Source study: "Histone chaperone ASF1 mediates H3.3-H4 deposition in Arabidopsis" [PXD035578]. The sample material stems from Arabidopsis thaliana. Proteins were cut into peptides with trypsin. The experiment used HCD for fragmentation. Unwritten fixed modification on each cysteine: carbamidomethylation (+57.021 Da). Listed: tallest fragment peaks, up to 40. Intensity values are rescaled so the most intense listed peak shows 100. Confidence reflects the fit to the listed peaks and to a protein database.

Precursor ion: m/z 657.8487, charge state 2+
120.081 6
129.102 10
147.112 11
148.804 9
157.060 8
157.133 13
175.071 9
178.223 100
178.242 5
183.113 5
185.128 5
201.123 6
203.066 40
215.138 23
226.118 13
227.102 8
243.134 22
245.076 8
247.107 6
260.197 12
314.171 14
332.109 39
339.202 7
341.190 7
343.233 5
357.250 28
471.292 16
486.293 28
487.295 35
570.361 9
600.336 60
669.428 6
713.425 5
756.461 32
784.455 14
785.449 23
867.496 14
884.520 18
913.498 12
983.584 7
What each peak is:
y1-18 129.10
y1 147.11
a2 175.07
b2 203.07
y2 260.20
b3 332.11
y3 357.25
y4 471.29
y5 570.36
y6 669.43
y7 756.46
y8-17 867.50
y8 884.52
y9 983.58
Possible identities:
  SDEVQSVVNPIK (99%)
Modifications: none
Chemical formula: C56H95N15O21